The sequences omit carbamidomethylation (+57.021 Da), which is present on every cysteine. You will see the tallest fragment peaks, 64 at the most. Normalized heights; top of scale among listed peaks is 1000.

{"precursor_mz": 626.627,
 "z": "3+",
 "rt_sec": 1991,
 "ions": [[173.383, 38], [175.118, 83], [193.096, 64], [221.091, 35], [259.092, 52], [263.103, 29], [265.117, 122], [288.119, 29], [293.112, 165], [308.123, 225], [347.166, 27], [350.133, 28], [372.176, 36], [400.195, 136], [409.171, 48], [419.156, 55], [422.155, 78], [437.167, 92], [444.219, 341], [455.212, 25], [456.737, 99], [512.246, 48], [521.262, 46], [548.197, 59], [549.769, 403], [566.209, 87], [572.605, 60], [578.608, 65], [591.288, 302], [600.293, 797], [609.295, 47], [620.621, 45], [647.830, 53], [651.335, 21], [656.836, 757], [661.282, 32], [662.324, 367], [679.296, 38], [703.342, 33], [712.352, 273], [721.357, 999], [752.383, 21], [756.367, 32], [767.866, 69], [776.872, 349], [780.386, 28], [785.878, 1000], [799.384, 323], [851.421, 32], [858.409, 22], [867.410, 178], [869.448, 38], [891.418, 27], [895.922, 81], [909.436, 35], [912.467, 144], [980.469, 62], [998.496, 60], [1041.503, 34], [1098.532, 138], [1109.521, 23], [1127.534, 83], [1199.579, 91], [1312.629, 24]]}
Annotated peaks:
175.118  y1
347.166  y3
444.219  y4
591.288  y5
662.324  y6
799.384  y7
400.195  y7++
912.467  y8
456.737  y8++
1041.503  y9
521.262  y9++
1098.532  y10
549.769  y10++
1199.579  y11
600.293  y11++
656.836  y12++
721.357  y13++
785.878  y14++
867.410  y15++
578.608  y15+++
895.922  y16++
308.123  b3
437.167  b4
566.209  b5
679.296  b6
647.830  y12-H2O++
712.352  y13-H2O++
776.872  y14-H2O++
858.409  y15-H2O++
419.156  b4-H2O
548.197  b5-H2O
661.282  b6-H2O
409.171  a4
620.621  prec-H2O+++
193.096  GY-CO internal
221.091  GY internal
259.092  EE internal
265.117  YE-CO internal
288.119  TGQ(deam) internal
293.112  YE internal
350.133  GYE internal
372.176  EEL internal
422.155  YEE internal
Peptide: SGYEELTGQ(deam)LHAFPGDR - secure
Mods: deamidation on Q9
Explained intensity: 91%
Bond coverage: 15 of 16

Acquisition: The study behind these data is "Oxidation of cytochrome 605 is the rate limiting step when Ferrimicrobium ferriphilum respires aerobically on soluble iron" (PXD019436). Source organism: Ferrimicrobium acidiphilum DSM 19497. Conditions of this sample: strain: DSM 19497; material: cells. Proteins were digested with trypsin. Mass spectrometer Orbitrap Fusion, fragmentation HCD.